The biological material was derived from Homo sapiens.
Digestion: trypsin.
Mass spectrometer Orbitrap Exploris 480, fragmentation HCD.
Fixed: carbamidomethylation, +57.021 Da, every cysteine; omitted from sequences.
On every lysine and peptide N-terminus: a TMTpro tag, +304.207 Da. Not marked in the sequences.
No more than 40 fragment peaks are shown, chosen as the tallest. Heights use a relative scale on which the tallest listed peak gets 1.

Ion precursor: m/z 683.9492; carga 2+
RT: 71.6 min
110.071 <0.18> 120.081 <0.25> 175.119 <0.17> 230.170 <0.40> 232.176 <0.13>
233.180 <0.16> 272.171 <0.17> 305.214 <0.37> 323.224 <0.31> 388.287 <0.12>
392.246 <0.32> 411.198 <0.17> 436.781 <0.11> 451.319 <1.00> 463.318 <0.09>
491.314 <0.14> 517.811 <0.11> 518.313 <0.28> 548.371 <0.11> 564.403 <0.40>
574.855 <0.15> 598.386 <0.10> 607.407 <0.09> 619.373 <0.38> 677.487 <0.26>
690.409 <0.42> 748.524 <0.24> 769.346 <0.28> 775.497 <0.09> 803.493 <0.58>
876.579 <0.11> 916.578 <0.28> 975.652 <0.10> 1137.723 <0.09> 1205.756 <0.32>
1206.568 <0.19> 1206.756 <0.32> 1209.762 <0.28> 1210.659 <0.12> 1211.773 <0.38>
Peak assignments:
mz,ion
451.319,y1
564.403,y2
677.487,y3
748.524,y4
876.579,y5
975.652,y6
392.246,b1
491.314,b2
619.373,b3
690.409,b4
803.493,b5
916.578,b6
463.318,a2
775.497,a5
305.214,whole tag
Leading candidate: SVQALIK
Reliability: 0.99
Mods: only the fixed ones; Monoisotopic mass: 1365.8841 Da; Share of listed intensity explained: 49%; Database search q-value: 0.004; Protein match: Syntaxin-binding protein 2 (STXBP2, Q15833); Location: 83-89